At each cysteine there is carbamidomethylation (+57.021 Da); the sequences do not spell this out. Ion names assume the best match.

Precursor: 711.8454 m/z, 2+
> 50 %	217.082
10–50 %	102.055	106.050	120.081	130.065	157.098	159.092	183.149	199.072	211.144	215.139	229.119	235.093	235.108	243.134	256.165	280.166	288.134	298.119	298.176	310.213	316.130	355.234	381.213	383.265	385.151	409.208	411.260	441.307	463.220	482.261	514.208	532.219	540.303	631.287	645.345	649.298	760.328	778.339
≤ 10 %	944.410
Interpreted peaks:
m/z 106.050: y1 +S
m/z 235.093: y2 +E
m/z 645.345: y6
m/z 316.130: b2 +EW
m/z 649.298: b5 +SFV
m/z 778.339: b6 +E
m/z 217.082: y2-H2O
m/z 298.119: b2-H2O
m/z 385.151: b3-H2O
m/z 532.219: b4-H2O
m/z 631.287: b5-H2O
m/z 760.328: b6-H2O
m/z 944.410: b8-H2O
m/z 102.055: a1
m/z 288.134: a2
m/z 215.139: internal IE-CO
m/z 229.119: internal VE
m/z 235.108: internal SF
m/z 243.134: internal IE
m/z 280.166: internal PSL-H2O
m/z 298.176: internal PSL
m/z 411.260: internal PSLI
m/z 463.220: internal SFVE
m/z 540.303: internal PSLIE
m/z 120.081: imm F
m/z 159.092: imm W
Candidate: EWSFVEPSLIES [90%]
Mods: none; Chemical formula: C66H95N13O22; Explained intensity: 71%; Cleavages seen: 5 of 11; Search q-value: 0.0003; From protein: Amine oxidase (LOC116296883, A0A6P8HWT9); Position in protein: 169-180; Residues the ladder does not order: E1-W2, S3-V5, P7-I10

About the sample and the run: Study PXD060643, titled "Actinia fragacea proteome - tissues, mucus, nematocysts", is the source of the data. The origin of the sample is Actinia fragacea. The sample: extract: SDT buffer protein extract, trypsin digest. Digestion of the proteins employed trypsin. Instrument = Q Exactive HF; fragmentation = HCD.